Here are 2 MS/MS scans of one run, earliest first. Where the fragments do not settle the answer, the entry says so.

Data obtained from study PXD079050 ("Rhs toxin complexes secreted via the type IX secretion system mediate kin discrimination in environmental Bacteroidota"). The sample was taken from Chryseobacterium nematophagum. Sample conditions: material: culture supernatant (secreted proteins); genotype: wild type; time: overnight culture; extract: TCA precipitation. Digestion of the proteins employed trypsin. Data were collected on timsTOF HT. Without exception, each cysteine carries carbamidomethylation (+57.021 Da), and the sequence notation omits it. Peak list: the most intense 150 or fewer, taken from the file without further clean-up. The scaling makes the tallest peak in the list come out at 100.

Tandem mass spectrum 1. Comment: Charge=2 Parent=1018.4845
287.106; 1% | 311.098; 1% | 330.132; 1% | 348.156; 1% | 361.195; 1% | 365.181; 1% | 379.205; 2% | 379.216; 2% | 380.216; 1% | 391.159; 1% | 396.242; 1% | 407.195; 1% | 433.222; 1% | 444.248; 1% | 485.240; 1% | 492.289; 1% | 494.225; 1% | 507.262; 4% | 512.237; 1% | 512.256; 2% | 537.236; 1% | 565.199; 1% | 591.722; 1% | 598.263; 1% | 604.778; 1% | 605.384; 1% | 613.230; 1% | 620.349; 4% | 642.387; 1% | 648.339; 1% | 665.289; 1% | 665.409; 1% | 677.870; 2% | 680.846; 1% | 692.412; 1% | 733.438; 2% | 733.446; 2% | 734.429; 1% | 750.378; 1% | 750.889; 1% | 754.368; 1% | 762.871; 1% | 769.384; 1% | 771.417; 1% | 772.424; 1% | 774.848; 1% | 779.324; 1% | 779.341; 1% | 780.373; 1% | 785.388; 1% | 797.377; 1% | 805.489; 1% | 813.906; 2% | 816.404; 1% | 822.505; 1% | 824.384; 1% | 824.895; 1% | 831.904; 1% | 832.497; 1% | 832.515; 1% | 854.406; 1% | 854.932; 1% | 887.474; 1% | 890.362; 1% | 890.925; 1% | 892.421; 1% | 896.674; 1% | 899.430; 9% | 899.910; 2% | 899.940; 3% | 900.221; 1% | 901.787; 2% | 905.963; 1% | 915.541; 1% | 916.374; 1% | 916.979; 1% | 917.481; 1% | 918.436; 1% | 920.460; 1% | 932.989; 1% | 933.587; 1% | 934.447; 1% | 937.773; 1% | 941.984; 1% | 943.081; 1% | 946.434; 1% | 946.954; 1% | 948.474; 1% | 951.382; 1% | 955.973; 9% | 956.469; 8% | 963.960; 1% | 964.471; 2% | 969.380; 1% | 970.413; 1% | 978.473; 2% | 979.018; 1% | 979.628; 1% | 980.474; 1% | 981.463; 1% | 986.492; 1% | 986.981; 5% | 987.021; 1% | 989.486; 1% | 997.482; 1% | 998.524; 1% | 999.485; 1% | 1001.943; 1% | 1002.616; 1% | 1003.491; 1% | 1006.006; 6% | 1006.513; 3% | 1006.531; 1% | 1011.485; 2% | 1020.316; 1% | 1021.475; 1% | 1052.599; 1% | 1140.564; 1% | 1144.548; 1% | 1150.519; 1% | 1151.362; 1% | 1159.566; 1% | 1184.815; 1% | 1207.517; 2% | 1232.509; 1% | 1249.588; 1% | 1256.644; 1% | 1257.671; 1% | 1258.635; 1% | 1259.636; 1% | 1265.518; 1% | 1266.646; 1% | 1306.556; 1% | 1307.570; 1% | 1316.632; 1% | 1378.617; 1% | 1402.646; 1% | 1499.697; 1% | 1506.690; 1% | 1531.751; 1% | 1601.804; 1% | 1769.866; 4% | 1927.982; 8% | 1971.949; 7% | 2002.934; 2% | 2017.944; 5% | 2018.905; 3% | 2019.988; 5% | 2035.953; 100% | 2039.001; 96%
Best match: none found
Measured neutral mass: 2034.954 Da

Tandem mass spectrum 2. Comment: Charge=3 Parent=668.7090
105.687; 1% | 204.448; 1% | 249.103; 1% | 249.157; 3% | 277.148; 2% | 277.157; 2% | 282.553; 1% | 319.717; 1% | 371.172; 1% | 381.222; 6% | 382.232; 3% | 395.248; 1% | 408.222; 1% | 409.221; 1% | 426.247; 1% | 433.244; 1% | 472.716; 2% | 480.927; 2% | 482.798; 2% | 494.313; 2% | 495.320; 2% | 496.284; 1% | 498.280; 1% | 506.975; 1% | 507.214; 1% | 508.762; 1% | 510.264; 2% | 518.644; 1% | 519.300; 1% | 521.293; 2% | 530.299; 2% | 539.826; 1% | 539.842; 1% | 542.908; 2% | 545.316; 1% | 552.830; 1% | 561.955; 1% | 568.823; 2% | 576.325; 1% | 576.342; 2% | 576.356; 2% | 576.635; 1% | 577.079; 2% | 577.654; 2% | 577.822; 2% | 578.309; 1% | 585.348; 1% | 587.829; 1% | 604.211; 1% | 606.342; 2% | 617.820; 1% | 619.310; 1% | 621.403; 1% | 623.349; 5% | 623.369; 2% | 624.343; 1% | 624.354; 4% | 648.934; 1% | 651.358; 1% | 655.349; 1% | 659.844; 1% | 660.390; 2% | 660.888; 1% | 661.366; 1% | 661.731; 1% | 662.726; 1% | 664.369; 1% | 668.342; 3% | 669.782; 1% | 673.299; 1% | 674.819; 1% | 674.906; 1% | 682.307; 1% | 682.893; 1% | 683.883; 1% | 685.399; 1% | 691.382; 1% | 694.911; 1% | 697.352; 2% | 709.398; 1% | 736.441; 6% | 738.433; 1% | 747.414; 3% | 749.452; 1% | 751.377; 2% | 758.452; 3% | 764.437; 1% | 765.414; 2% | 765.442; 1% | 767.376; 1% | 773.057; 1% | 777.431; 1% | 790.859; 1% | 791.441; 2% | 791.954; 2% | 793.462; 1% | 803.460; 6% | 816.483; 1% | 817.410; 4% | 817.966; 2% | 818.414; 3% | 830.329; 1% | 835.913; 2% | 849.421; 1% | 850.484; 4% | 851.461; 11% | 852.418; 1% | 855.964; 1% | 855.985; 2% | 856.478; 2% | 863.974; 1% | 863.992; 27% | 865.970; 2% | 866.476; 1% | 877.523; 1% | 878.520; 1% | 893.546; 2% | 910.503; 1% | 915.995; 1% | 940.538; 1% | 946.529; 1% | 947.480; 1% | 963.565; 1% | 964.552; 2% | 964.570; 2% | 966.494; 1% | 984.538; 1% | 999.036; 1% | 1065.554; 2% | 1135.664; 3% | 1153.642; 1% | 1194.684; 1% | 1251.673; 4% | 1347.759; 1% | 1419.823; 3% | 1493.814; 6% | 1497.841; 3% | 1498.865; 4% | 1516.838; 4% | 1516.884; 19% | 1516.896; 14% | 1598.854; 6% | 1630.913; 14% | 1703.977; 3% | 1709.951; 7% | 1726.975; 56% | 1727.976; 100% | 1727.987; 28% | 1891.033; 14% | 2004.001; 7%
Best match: IYPNPVKDLLN[+0.9840]IELPHK
Posterior probability: 40%
Other possibilities: IYPN[+0.9840]PVKDLLNIELPHK (30%); IYPNPVKDLLNIELPHK at M+1 (20%)
Measured neutral mass: 2003.105 Da
What each peak is, assuming the first:
y15	1727.98
y13	1516.88
y14	1630.91
y16	1891.03
y7	851.46
y15-H2O	1709.95
b13-NH3	1493.81
b14-H2O 2+	803.46
y3	381.22
y6	736.44
y5	623.35
y13-H2O	1498.87
b11-NH3	1251.67
b10-H2O	1135.66
b13-NH3 2+	747.41
a2	249.16
y12	1419.82
y8	964.55
b2	277.16
b10-NH3 2+	568.82
y4	494.31
y15-NH3 2+	855.99
y10-H2O 2+	587.83
y8-H2O	946.53
b12 2+	691.38
b10	1153.64